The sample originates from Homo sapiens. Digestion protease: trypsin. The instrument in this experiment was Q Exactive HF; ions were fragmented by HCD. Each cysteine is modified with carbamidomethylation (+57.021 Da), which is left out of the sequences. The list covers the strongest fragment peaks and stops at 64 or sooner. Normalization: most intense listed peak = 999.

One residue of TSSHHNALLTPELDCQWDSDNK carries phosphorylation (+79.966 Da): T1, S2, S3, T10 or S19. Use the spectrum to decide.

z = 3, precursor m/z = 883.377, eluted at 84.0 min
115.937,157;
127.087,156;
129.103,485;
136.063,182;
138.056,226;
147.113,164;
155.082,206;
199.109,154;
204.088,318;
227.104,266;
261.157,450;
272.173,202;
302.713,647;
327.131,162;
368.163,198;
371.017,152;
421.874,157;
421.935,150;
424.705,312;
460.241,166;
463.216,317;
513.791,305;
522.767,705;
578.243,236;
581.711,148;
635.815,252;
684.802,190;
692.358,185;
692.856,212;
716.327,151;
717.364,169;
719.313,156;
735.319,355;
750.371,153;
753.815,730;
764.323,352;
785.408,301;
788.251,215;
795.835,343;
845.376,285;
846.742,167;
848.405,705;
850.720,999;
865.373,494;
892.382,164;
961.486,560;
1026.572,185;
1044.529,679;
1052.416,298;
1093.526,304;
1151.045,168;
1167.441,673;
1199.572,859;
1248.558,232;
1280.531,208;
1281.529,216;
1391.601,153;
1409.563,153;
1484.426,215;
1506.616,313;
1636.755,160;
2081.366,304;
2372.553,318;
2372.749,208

Localization to T10 is in line with b7 at 735.319, b8 at 848.405 and b9 at 961.486; localization to S3 is not. There is a fit between b7 at 735.319, b8 at 848.405 and b9 at 961.486 and T10, and none between b7 at 735.319, b8 at 848.405 and b9 at 961.486 and S2. Modification at T10 explains b7 at 735.319, b8 at 848.405 and b9 at 961.486; modification at T1 does not. T10 carries the modification: TSSHHNALLT(+79.97)PELDCQWDSDNK.

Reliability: secure, 99%
Peak annotations: y1-18 129.103; y1 147.113; internal-PE-28 199.109; internal-PE 227.104; y2 261.157; b7^2 368.163; b8^2 424.705; y4 463.216; b10-98^2 522.767; y5 578.243; b12-98^2 635.815; b12^2 684.802; b13-98^2 692.358; b13-98^2 isotope 692.856; b7 735.319; y12^2 753.815; y6 764.323; b8 848.405; prec-98^3 850.720; y7 892.382; b9 961.486; b10-98 1044.529; y8 1052.416; y9 1167.441; y10 1280.531; y10 isotope 1281.529; y11 1409.563; y12 1506.616